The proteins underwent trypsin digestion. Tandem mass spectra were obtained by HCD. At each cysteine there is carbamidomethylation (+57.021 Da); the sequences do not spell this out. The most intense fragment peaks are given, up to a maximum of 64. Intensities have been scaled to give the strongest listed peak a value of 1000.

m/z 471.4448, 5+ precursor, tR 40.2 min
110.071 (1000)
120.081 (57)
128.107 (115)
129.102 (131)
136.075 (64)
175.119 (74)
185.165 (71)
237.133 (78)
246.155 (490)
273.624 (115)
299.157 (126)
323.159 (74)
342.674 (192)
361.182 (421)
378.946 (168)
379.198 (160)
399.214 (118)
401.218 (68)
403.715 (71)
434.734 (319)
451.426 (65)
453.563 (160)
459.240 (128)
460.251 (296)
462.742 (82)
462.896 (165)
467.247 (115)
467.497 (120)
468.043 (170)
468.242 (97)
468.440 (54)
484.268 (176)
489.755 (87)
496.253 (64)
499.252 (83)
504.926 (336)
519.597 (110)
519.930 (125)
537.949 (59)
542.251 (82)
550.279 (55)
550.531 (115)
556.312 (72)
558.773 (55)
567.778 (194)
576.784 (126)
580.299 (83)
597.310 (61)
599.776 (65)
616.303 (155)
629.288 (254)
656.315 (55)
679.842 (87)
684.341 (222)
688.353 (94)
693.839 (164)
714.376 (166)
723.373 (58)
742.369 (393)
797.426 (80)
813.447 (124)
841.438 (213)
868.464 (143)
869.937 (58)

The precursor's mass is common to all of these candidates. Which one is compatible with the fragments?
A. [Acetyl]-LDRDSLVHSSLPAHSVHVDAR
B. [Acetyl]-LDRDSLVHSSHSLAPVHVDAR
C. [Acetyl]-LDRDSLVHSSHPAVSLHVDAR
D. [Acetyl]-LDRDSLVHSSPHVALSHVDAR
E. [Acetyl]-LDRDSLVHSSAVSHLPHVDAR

[Acetyl]-LDRDSLVHSSPHVALSHVDAR, candidate D.

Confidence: very high
Fragment annotation:
m/z 110.071: immonium H
m/z 128.107: a1
m/z 175.119: y1
m/z 237.133: internal-VH
m/z 246.155: y2
m/z 299.157: y5(2+)
m/z 342.674: y6(2+)
m/z 361.182: y3
m/z 399.214: y7(2+)
m/z 401.218: y11(3+)
m/z 434.734: y8(2+)
m/z 459.240: y13(3+)
m/z 460.251: y4
m/z 462.896: b12(3+)
m/z 468.043: parent-NH3(5+)
m/z 468.242: parent-NH3(5+) isotope
m/z 468.440: parent-NH3(5+) 2nd isotope
m/z 484.268: y9(2+)
m/z 489.755: b8(2+)
m/z 504.926: y14(3+)
m/z 519.597: b14(3+)
m/z 519.930: b14(3+) isotope
m/z 537.949: y15(3+)
m/z 542.251: b4
m/z 567.778: b10-H2O(2+)
m/z 576.784: b10(2+)
m/z 597.310: y5
m/z 616.303: b11-H2O(2+)
m/z 629.288: b5
m/z 679.842: y13-NH3(2+)
m/z 684.341: y6
m/z 688.353: y13(2+)
m/z 693.839: b12(2+)
m/z 714.376: a6
m/z 742.369: b6
m/z 797.426: y7
m/z 813.447: a7
m/z 841.438: b7
m/z 868.464: y8
m/z 869.937: b16-H2O(2+)